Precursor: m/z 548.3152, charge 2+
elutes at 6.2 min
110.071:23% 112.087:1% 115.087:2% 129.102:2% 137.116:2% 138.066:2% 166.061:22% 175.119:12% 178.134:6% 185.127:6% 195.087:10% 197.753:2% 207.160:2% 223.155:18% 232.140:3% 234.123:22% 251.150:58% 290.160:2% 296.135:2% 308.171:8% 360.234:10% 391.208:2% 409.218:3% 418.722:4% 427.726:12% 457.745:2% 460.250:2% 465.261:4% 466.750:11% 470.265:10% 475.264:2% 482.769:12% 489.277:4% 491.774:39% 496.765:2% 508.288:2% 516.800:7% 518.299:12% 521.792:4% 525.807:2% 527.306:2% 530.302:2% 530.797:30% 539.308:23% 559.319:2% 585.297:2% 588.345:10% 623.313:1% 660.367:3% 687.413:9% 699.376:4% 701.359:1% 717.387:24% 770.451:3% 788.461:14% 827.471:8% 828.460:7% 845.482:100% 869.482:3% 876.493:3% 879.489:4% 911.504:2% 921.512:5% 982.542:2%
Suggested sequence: LHGTVVEGRK
How sure: confident, 99%
Mods: none
Error: -3.5 ppm
Explained intensity: 63%
Observed mass: 1094.616 Da
Order taken from the database: G8-R9
Peak identities: 845.482 -> y8; 251.150 -> b2; 491.774 -> y9++; 539.308 -> parent-H2O++; 110.071 -> imm. H; 223.155 -> a2; 788.461 -> y7; 482.769 -> y9-H2O++; 466.750 -> b9-NH3++; 360.234 -> y3; 195.087 -> internal-HG; 588.345 -> y5; 687.413 -> y6; 308.171 -> b3; 827.471 -> y8-H2O; 828.460 -> y8-NH3; 489.277 -> y4; 770.451 -> y7-H2O; 409.218 -> b4; 296.135 -> internal-HGT; 508.288 -> b5; 982.542 -> y9; 290.160 -> b3-H2O; 129.102 -> y1-H2O; 475.264 -> b9++; 391.208 -> b4-H2O; 112.087 -> imm. R-NH3

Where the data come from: The origin of the sample is Homo sapiens. The sample: strain: HEK293; material: cells; extract: total proteome; method: SILAC labelling; fraction: 01. Digestion enzyme: trypsin. Dissociation method: HCD.